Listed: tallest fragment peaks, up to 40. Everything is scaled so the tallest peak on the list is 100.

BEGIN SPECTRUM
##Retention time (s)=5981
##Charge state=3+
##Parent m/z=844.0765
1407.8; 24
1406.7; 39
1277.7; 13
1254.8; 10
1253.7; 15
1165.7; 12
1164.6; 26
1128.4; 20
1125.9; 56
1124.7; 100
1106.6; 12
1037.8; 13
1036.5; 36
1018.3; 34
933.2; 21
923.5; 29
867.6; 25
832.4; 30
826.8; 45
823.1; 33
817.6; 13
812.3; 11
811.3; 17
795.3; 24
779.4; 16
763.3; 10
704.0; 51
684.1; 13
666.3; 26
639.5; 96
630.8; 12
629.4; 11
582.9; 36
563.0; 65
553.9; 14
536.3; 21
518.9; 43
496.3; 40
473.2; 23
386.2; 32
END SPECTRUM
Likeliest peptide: (tmt)-DC(cam)EEC(cam)IQLEPTFIK(ac)GYTR 99%
Molecular formula: C107[13C]4H173N26[15N]O36S2
Calculated mass: 2529.2083 Da
Matched intensity: 74%
Bonds covered: 9 of 17
Protein match: Stress-induced-phosphoprotein 1 (STIP1, P31948)
Measured neutral mass: 2529.208 Da
Fragment annotation: 1124.7 is y9 | 639.5 is b8(2+) | 563.0 is y9(2+) | 1125.9 is y9 isotope | 704.0 is b9(2+) | 518.9 is b6(2+) | 496.3 is y4 | 1406.7 is b9 | 582.9 is b7(2+) | 1036.5 is b6 | 1018.3 is b14(2+) | 923.5 is b5 | 1164.6 is b7 | 666.3 is y5 | 867.6 is b12-18(2+) | 1407.8 is b9 isotope | 933.2 is b13(2+) | 1128.4 is b16(2+) | 1253.7 is y10 | 553.9 is y9-18(2+) | 684.1 is y11(2+) | 1277.7 is b8 | 1037.8 is b15-18(2+) | 1165.7 is b7 isotope | 763.3 is b4 | 1254.8 is y10 isotope

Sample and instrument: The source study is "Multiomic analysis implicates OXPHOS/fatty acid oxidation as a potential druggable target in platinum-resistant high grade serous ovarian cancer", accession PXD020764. The origin of the sample is Homo sapiens. Experimental condition: material: cells; health: high grade serous ovarian cancer; extract: acetyl-lysine peptide enrichment (acetylome); multiplexed conditions: cell line pairs (platinum-sensitive and resistant), carboplatin 8 h, 24 h or vehicle, plus bridge channel. Protease for the digest: trypsin. For these measurements the instrument was Orbitrap Fusion and fragmentation was done by CID. Fragment tolerance: 0.5 m/z.